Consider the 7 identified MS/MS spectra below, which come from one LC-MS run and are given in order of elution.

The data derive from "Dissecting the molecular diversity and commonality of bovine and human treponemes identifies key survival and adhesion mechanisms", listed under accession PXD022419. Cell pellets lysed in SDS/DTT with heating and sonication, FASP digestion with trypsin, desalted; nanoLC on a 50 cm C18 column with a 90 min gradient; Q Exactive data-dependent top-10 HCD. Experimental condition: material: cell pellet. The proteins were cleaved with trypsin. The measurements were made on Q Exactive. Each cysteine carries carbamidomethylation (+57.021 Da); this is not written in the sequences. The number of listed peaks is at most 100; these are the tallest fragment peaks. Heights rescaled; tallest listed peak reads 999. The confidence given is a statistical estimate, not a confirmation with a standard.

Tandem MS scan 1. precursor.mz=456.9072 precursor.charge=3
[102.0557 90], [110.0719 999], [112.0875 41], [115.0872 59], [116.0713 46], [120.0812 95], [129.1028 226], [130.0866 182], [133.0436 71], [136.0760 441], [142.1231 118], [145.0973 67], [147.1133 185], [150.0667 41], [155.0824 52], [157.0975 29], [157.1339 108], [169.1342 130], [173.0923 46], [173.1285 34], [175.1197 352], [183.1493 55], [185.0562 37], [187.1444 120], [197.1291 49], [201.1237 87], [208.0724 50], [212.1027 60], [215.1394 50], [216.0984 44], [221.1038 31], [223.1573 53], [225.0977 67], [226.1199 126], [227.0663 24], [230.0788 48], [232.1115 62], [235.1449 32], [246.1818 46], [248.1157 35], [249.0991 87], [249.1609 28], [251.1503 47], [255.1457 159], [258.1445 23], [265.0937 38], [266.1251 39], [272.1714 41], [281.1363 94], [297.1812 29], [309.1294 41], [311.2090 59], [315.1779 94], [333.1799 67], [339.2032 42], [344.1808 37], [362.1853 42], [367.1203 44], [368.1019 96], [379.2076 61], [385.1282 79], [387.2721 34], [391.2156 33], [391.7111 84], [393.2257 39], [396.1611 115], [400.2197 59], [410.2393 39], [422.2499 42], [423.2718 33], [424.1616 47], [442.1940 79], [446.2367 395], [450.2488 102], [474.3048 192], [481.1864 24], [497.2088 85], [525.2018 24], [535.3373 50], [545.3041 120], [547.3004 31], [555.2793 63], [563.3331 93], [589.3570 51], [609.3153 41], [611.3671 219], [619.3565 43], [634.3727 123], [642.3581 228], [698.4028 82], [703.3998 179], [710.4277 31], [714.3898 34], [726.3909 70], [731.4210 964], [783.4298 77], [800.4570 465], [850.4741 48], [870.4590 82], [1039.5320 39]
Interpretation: ITDGGGHPGAIAFR [good]
Matched intensity: 31%
Labelled peaks:
| m/z | ion |
|---|---|
| 110.0719 | immonium H |
| 112.0875 | immonium R-17 |
| 120.0812 | immonium F |
| 175.1197 | y1 |
| 187.1444 | a2 |
| 197.1291 | b2-18 |
| 215.1394 | b2 |
| 226.1199 | PGA internal |
| 230.0788 | DGG internal |
| 309.1294 | GGGH internal |
| 339.2032 | PGAI internal |
| 393.2257 | y3 |
| 410.2393 | PGAIA internal |
| 634.3727 | y6 |
| 714.3898 | y7-17 |
| 731.4210 | y7 |
Probable co-eluting peptide: AIQHLYPVSSPR/3 at m/z 456.59, with y2 272.1714, y4 446.2367, b4 450.2488, y5 545.3041, b5 563.3331, y6 642.3581, b6 726.3909

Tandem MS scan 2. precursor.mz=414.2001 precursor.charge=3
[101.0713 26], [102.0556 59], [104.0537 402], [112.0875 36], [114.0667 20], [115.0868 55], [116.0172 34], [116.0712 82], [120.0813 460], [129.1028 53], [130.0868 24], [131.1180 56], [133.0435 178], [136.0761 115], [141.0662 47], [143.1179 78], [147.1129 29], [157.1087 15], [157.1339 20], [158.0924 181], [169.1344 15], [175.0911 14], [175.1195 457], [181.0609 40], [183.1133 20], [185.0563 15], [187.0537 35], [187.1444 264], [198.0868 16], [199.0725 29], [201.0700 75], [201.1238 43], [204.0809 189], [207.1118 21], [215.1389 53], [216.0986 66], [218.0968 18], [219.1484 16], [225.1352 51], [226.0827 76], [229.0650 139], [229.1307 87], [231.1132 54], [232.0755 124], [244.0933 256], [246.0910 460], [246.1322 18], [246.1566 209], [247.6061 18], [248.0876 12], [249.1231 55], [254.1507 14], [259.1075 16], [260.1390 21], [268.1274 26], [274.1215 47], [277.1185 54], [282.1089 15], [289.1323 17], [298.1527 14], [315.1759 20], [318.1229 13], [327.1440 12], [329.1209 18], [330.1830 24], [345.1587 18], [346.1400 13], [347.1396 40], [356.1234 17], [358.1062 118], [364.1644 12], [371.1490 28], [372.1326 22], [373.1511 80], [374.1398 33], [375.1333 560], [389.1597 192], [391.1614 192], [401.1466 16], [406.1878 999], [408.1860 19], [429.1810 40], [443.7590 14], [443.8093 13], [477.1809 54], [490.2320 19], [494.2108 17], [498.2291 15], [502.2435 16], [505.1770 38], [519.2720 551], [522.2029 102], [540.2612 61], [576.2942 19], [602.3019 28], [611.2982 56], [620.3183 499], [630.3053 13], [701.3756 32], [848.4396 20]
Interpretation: MNEFVTLCAR [firm]
Matched intensity: 81%
Labelled peaks:
| m/z | ion |
|---|---|
| 102.0556 | immonium E |
| 104.0537 | immonium M |
| 112.0875 | immonium R-17 |
| 120.0813 | immonium F |
| 133.0435 | immonium C(cam) |
| 157.1087 | y1-18 |
| 158.0924 | y1-17 |
| 175.1195 | y1 |
| 183.1133 | VT-18 internal |
| 187.1444 | TL-28 internal |
| 201.1238 | VT internal |
| 204.0809 | CA-28 internal |
| 215.1389 | TL internal |
| 216.0986 | NE-28 internal |
| 218.0968 | a2 |
| 226.0827 | NE-18 internal |
| 229.0650 | b2-17 |
| 229.1307 | y2-17 |
| 232.0755 | CA internal |
| 244.0933 | NE internal |
| 246.0910 | b2 |
| 246.1566 | y2 |
| 249.1231 | EF-28 internal |
| 259.1075 | EF-18 internal |
| 260.1390 | y4^2+ |
| 274.1215 | LC internal |
| 277.1185 | EF internal |
| 345.1587 | LCA internal |
| 347.1396 | a3 |
| 358.1062 | b3-17 |
| 373.1511 | NEF-18 internal |
| 375.1333 | b3 |
| 389.1597 | y3-17 |
| 391.1614 | NEF internal |
| 406.1878 | y3 |
| 490.2320 | NEFV internal |
| 494.2108 | a4 |
| 502.2435 | y4-17 |
| 505.1770 | b4-17 |
| 519.2720 | y4 |
| 522.2029 | b4 |
| 620.3183 | y5 |
| 701.3756 | y6-18 |
| 848.4396 | y7-18 |

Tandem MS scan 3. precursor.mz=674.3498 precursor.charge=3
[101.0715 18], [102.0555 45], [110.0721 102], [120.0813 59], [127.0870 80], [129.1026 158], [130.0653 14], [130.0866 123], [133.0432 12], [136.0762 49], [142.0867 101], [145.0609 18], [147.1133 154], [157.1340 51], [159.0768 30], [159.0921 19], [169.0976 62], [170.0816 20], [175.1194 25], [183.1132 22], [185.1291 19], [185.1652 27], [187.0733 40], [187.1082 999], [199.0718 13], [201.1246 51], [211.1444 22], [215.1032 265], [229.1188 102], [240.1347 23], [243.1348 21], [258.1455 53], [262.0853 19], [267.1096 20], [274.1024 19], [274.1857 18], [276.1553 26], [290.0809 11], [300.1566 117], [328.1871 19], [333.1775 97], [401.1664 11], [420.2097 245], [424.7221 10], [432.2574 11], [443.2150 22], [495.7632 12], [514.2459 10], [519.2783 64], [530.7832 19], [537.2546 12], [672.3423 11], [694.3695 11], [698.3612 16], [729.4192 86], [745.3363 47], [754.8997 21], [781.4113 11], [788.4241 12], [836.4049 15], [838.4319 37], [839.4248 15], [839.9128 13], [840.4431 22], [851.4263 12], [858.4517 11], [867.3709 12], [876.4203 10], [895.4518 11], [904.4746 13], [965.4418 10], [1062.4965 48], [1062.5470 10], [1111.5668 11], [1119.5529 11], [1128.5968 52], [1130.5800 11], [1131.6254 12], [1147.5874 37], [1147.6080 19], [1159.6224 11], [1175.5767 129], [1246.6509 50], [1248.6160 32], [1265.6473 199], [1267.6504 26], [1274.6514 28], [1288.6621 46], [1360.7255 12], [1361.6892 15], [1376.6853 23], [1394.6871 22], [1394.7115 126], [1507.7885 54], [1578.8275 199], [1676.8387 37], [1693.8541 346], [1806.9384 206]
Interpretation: DVIDAIEHNREPLVSGEK [firm]
Matched intensity: 72%
Labelled peaks:
| m/z | ion |
|---|---|
| 102.0555 | immonium E |
| 110.0721 | immonium H |
| 129.1026 | y1-18 |
| 130.0866 | y1-17 |
| 145.0609 | SG internal |
| 147.1133 | y1 |
| 157.1340 | AI-28 internal |
| 159.0768 | DA-28 internal |
| 185.1291 | AI internal |
| 187.0733 | DA internal |
| 187.1082 | a2 |
| 201.1246 | ID-28 internal |
| 211.1444 | PL internal |
| 215.1032 | b2 |
| 229.1188 | ID internal |
| 243.1348 | IE internal |
| 258.1455 | y2-18 |
| 267.1096 | EH internal |
| 274.1024 | SGE internal |
| 276.1553 | y2 |
| 300.1566 | IDA internal |
| 328.1871 | b3 |
| 333.1775 | y3 |
| 420.2097 | y4 |
| 443.2150 | b4 |
| 519.2783 | y5 |
| 537.2546 | EHNR internal |
| 729.4192 | y7 |
| 781.4113 | y14-17^2+ |
| 838.4319 | y15-18^2+ |
| 840.4431 | y8-18 |
| 858.4517 | y8 |
| 895.4518 | y16-17^2+ |
| 1111.5668 | y10-17 |
| 1128.5968 | y10 |
| 1376.6853 | y12-18 |
| 1394.7115 | y12 |
| 1507.7885 | y13 |
| 1578.8275 | y14 |
| 1676.8387 | y15-17 |
| 1693.8541 | y15 |
| 1806.9384 | y16 |

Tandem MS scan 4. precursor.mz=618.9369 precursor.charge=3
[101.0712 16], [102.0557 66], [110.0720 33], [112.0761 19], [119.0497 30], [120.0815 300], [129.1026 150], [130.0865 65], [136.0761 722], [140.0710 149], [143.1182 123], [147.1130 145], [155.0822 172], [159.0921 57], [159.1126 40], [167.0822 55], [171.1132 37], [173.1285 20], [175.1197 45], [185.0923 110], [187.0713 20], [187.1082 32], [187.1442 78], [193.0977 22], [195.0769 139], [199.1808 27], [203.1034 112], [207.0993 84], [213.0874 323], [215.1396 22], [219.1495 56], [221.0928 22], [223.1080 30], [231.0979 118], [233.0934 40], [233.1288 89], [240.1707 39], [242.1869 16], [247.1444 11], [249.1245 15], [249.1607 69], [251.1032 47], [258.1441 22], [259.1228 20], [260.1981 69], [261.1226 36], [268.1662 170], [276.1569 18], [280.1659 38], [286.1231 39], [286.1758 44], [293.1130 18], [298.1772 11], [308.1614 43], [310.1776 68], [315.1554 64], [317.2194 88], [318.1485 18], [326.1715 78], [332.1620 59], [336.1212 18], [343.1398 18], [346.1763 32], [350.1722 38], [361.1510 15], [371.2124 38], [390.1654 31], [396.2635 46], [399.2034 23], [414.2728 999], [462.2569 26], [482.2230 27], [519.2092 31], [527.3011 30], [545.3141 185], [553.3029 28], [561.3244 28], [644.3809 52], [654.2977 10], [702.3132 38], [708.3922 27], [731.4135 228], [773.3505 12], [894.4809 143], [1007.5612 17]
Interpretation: FVPYEEMDAAGYGDYK [good]
Matched intensity: 26%
Labelled peaks:
| m/z | ion |
|---|---|
| 102.0557 | immonium E |
| 120.0815 | immonium F |
| 129.1026 | y1-18 |
| 130.0865 | y1-17 |
| 136.0761 | immonium Y |
| 147.1130 | y1 |
| 219.1495 | a2 |
| 247.1444 | b2 |
| 310.1776 | y2 |
| 336.1212 | YGD internal |
| 390.1654 | PYE internal |
| 482.2230 | y4 |
| 519.2092 | PYEE internal |
| 702.3132 | y6 |
| 773.3505 | y7 |
Probable co-eluting peptide: ETLYSVMPGLK/2 at m/z 619.33, with b2 231.0979, y2 260.1981, y3 317.2194, y4 414.2728, y5 545.3141, y6 644.3809, y7 731.4135, y8 894.4809, y9 1007.5612

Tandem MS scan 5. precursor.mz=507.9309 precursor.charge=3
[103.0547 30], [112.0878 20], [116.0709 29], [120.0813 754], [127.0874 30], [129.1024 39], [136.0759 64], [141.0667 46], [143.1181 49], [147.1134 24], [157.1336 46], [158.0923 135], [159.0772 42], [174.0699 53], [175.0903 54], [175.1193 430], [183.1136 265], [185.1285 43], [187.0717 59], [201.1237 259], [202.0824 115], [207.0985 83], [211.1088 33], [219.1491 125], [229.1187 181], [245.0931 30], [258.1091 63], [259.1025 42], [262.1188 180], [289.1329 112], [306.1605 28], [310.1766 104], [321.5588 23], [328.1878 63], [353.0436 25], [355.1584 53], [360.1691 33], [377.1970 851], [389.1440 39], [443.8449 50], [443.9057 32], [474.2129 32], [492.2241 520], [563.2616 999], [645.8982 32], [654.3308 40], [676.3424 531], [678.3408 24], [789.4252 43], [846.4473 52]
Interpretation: EVVFNSGLLADAMR [firm]
Matched intensity: 74%
Labelled peaks:
| m/z | ion |
|---|---|
| 112.0878 | immonium R-17 |
| 120.0813 | immonium F |
| 157.1336 | LA-28 internal |
| 158.0923 | y1-17 |
| 159.0772 | AD-28 internal |
| 175.1193 | y1 |
| 185.1285 | LA internal |
| 187.0717 | AD internal |
| 201.1237 | a2 |
| 202.0824 | NS internal |
| 211.1088 | b2-18 |
| 229.1187 | b2 |
| 258.1091 | ADA internal |
| 259.1025 | NSG internal |
| 262.1188 | FN internal |
| 289.1329 | y2-17 |
| 306.1605 | y2 |
| 310.1766 | b3-18 |
| 328.1878 | b3 |
| 360.1691 | y3-17 |
| 377.1970 | y3 |
| 474.2129 | y4-18 |
| 492.2241 | y4 |
| 563.2616 | y5 |
| 789.4252 | y7 |

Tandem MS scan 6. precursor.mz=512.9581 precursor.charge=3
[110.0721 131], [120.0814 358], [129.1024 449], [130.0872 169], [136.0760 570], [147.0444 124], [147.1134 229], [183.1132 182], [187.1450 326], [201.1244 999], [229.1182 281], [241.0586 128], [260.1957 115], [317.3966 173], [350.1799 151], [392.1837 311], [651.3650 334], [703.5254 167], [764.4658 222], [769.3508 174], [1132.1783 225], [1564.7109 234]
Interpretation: IDLSAATTLYDILK [good]
Matched intensity: 66%
Labelled peaks:
| m/z | ion |
|---|---|
| 129.1024 | y1-18 |
| 130.0872 | y1-17 |
| 136.0760 | immonium Y |
| 147.1134 | y1 |
| 187.1450 | y3^2+ |
| 201.1244 | a2 |
| 229.1182 | b2 |
| 260.1957 | y2 |
| 392.1837 | LYD internal |
| 651.3650 | y5 |
| 764.4658 | y6 |

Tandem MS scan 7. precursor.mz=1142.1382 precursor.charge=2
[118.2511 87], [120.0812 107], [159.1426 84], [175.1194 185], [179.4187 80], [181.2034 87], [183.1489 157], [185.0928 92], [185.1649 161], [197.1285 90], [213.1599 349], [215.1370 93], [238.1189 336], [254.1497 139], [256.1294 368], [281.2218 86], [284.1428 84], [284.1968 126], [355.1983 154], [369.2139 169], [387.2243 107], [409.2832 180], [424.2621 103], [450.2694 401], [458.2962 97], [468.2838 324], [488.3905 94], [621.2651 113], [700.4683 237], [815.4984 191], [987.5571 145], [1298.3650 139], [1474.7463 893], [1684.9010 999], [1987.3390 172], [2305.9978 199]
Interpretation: IVATTIPIPFNEGDDLISIVR [good]
Matched intensity: 54%
Labelled peaks:
| m/z | ion |
|---|---|
| 120.0812 | immonium F |
| 175.1194 | y1 |
| 185.1649 | a2 |
| 197.1285 | TI-18 internal |
| 213.1599 | b2 |
| 215.1370 | TI internal |
| 284.1968 | b3 |
| 387.2243 | ATTI internal |
| 468.2838 | b5-18 |
| 700.4683 | y6 |
| 815.4984 | y7 |
| 987.5571 | y9 |
| 1474.7463 | y13 |
| 1684.9010 | y15 |